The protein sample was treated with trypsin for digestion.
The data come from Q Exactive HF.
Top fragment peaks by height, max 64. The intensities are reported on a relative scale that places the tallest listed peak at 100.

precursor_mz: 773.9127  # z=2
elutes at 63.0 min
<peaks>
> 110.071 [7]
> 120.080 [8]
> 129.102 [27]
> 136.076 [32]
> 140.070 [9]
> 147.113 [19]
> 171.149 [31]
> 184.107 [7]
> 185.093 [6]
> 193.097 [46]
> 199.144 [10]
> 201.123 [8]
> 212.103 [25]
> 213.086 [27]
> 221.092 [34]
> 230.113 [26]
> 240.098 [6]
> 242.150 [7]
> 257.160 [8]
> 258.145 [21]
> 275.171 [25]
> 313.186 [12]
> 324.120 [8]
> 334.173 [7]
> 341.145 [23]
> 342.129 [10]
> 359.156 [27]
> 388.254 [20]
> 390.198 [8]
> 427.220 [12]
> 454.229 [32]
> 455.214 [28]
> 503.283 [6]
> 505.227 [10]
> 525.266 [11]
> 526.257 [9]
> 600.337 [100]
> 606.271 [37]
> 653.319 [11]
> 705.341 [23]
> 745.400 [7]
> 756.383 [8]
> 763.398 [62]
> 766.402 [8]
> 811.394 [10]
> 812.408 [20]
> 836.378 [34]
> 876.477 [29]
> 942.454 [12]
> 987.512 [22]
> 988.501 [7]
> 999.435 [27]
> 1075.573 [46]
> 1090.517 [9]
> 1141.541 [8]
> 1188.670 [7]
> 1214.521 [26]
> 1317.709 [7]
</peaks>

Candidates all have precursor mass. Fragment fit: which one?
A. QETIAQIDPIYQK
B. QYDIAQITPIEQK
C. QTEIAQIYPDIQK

QTEIAQIYPDIQK, listed as C. Matches (b and y ions) = 7 for A, 2 for B and 12 for C.

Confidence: very strong, 99%
Annotation: y1 147.11 | y2 275.17 | y3 388.25 | y4 503.28 | y5 600.34 | y6 763.40 | y7 876.48 | y9 1075.57 | y10 1188.67 | y11 1317.71 | b2 230.11 | b3 359.16 | y1-H2O 129.10 | y2-H2O 257.16 | y2-NH3 258.15 | y6-H2O 745.40 | y8-NH3 987.51 | b2-H2O 212.10 | b2-NH3 213.09 | b3-H2O 341.15 | b3-NH3 342.13 | b4-H2O 454.23 | b4-NH3 455.21 | b5-H2O 525.27 | b5-NH3 526.26 | b6-H2O 653.32 | b7-H2O 766.40 | b10-H2O 1141.54 | int(QI) 242.15 | int(IAQ) 313.19 | imm(Y) 136.08
Another precursor seems to contribute: GYLSQYMVTDNEK (2+), giving b2 221.09 | b3 334.17 | y3 390.20 | y4 505.23 | y5 606.27 | y6 705.34 | y7 836.38